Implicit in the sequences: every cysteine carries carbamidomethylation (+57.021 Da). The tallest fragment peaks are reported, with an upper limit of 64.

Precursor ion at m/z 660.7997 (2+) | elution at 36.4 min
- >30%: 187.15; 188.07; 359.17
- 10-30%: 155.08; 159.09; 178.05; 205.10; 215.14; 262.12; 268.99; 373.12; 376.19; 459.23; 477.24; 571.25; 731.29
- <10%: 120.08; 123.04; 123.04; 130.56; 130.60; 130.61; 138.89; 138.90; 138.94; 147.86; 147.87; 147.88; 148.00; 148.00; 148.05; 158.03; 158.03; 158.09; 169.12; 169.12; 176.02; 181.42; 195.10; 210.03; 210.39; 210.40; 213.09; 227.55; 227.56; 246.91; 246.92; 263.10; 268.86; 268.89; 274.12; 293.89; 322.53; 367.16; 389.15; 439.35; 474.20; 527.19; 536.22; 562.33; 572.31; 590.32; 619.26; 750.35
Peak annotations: y3 359.17 | a2 187.15 | b2 215.14 | int. CPD 373.12 | y1 205.10 | b4 477.24 | y2 262.12 | y6 731.29 | y5 571.25 | int. PG 155.08 | immonium W 159.09 | int. IFD 376.19 | b4-H2O 459.23 | int. PD 213.09 | int. LC 274.12 | b5 590.32 | b5-H2O 572.31 | y4 474.20 | immonium F 120.08 | int. FDLC 536.22 | int. FD 263.10 | a5 562.33 | int. PDPG 367.16 | int. DLC 389.15 | b6 750.35
Candidate: TIFDLCPDPGW
Reliability: 99%
Modifications: only the fixed ones
Formula: C61H85N13O18S
Cleavages seen: 8 of 10
Measured neutral mass: 1319.585 Da
Cleavage: one end was not made by the enzyme
Order not fixed by the main ion series: T1-I2, F3-D4

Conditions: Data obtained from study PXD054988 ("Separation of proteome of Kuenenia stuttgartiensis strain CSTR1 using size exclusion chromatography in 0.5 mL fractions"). The sample derives from Candidatus Kuenenia stuttgartensis. The sample: run type: fraction series; strain: CSTR1; material: cell extract; extract: size exclusion fraction F4 (0.5 mL); fraction: F4. The protease used was trypsin. Measured on Orbitrap Fusion (HCD).